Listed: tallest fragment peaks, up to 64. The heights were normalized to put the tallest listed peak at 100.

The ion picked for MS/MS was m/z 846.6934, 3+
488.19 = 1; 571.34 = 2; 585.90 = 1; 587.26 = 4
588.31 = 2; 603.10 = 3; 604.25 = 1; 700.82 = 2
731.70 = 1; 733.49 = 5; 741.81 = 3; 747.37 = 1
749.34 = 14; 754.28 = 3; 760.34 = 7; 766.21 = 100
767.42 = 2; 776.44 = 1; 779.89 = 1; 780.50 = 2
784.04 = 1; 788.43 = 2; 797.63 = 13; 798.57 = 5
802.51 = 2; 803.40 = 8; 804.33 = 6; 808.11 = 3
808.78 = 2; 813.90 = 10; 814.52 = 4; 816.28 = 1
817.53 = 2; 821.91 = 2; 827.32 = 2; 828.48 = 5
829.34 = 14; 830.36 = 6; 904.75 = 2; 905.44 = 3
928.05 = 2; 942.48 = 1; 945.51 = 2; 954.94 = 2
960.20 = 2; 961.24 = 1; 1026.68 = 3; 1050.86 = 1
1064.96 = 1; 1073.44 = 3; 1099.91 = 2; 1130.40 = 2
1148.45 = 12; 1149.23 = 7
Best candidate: EIPFNEDPNPNTHSSGPS[Phospho]T[Phospho]PLK
Conf.: less likely
Lower-ranked matches: EIPFNEDPNPNTHSS[Phospho]GPST[Phospho]PLK [less likely]; EIPFNEDPNPNTHS[Phospho]SGPST[Phospho]PLK [less likely]; EIPFNEDPNPNTHSS[Phospho]GPS[Phospho]TPLK [less likely]
The fragments leave the site open.
Assigned peaks, assuming the first:
- y11-98^2, 587.26
- y13^2, 741.81
- y20^3, 766.21
- y6, 802.51
- precursor-98^3, 813.90
- y18^2, 1026.68
- y20^2, 1148.45

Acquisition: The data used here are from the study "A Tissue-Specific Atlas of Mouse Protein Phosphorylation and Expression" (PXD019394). The sample was sourced from Mus musculus. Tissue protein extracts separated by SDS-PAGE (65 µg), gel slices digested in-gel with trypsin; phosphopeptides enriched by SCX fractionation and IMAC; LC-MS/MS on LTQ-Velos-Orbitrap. Recorded for this sample: run type: fraction series; material: testis; extract: phosphopeptides, SCX-IMAC enrichment; fraction: 4. Peptides were generated by digestion with trypsin. Fragmented by CID. Fragment masses are of low resolution, good to about 0.5 m/z.